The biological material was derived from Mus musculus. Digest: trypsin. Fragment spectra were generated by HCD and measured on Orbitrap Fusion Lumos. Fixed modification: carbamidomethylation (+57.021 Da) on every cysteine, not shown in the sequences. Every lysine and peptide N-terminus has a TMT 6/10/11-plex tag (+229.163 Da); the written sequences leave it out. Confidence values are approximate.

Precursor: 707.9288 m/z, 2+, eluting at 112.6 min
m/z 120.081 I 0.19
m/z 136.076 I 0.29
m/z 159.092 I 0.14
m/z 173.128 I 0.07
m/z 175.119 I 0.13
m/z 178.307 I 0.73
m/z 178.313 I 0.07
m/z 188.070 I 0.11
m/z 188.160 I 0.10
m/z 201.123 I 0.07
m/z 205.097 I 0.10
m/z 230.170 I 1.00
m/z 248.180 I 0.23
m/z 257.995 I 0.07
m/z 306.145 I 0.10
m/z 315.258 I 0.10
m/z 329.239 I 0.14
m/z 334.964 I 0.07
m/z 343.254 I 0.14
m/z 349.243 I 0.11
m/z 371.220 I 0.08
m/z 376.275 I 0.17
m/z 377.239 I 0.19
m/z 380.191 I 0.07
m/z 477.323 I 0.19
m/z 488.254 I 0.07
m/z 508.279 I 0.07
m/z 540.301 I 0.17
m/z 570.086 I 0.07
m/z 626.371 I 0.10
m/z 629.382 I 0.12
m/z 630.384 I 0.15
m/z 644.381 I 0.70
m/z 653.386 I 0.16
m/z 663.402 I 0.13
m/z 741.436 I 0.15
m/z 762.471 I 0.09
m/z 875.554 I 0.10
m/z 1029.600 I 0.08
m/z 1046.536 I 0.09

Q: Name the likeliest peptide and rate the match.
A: {"FYIVWTK": "99%"}

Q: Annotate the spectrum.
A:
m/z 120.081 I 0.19 [immonium F]
m/z 136.076 I 0.29 [immonium Y]
m/z 159.092 I 0.14 [immonium W]
m/z 173.128 I 0.07 [?]
m/z 175.119 I 0.13 [?]
m/z 178.307 I 0.73 [?]
m/z 178.313 I 0.07 [?]
m/z 188.070 I 0.11 [?]
m/z 188.160 I 0.10 [?]
m/z 201.123 I 0.07 [?]
m/z 205.097 I 0.10 [?]
m/z 230.170 I 1.00 [tag ion]
m/z 248.180 I 0.23 [?]
m/z 257.995 I 0.07 [?]
m/z 306.145 I 0.10 [?]
m/z 315.258 I 0.10 [?]
m/z 329.239 I 0.14 [?]
m/z 334.964 I 0.07 [?]
m/z 343.254 I 0.14 [?]
m/z 349.243 I 0.11 [a(1)]
m/z 371.220 I 0.08 [?]
m/z 376.275 I 0.17 [y(1)]
m/z 377.239 I 0.19 [b(1)]
m/z 380.191 I 0.07 [?]
m/z 477.323 I 0.19 [y(2)]
m/z 488.254 I 0.07 [?]
m/z 508.279 I 0.07 [?]
m/z 540.301 I 0.17 [b(2)]
m/z 570.086 I 0.07 [?]
m/z 626.371 I 0.10 [?]
m/z 629.382 I 0.12 [?]
m/z 630.384 I 0.15 [?]
m/z 644.381 I 0.70 [?]
m/z 653.386 I 0.16 [b(3)]
m/z 663.402 I 0.13 [y(3)]
m/z 741.436 I 0.15 [?]
m/z 762.471 I 0.09 [y(4)]
m/z 875.554 I 0.10 [y(5)]
m/z 1029.600 I 0.08 [?]
m/z 1046.536 I 0.09 [?]

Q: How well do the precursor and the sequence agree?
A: A theoretical m/z of 707.9286 puts the error at +0.3 ppm.